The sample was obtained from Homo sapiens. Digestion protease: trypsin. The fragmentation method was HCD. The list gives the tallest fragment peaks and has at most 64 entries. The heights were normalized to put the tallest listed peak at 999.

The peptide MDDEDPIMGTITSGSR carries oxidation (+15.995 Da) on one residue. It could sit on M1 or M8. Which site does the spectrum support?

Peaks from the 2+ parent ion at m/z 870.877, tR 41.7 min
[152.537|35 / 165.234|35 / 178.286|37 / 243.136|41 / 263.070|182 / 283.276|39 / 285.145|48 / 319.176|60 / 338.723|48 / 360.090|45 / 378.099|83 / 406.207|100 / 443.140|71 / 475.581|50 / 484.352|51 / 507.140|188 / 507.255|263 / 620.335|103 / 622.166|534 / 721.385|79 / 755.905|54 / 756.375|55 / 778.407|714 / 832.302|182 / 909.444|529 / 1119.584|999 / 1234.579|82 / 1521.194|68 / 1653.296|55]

So it is M1: M[Oxidation]DDEDPIMGTITSGSR. A fit to b5 at 622.166, y9 at 909.444 and y11 at 1119.584 is obtained with M1 and not with M8.

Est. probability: 0.99
Matched peaks: y3 +GSR = 319.18 | y4 +S = 406.21 | y5 +T = 507.26 | y6 +I = 620.34 | y7 +T = 721.39 | y8 +G = 778.41 | y9 +M = 909.44 | y11 +PI = 1119.58 | b2 +M[Oxidation]D = 263.07 | b3 +D = 378.10 | b4 +E = 507.14 | b5 +D = 622.17 | b7 +PI = 832.30 | b3-H2O = 360.09 | b4-CH4SO = 443.14